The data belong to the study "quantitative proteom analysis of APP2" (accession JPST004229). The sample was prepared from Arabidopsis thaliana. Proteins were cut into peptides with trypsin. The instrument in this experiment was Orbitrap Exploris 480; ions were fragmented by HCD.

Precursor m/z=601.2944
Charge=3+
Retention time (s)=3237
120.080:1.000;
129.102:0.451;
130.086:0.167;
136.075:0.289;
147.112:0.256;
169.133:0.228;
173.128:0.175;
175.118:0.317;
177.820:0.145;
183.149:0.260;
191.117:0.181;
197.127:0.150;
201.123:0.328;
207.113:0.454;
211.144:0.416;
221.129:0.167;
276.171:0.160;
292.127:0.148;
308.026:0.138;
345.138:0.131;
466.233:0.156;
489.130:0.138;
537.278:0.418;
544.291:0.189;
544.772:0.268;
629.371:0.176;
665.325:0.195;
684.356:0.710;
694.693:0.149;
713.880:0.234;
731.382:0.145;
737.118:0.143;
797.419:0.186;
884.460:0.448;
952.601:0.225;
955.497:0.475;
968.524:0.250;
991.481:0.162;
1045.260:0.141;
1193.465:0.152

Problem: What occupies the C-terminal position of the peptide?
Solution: Arginine, symbol R.

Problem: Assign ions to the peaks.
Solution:
120.080 → immonium F
175.118 → y1
276.171 → y2
345.138 → b4
466.233 → y3
537.278 → y4
684.356 → y5
797.419 → y6
884.460 → y7
955.497 → y8

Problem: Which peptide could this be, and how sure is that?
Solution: GGETSTNSIASIFAW(kyn)TR
Reliability: 90%

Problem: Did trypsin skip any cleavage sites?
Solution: Missed sites: 0.

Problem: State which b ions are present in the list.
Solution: b4.

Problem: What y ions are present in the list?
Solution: y1, y2, y3, y4, y5, y6, y7 and y8.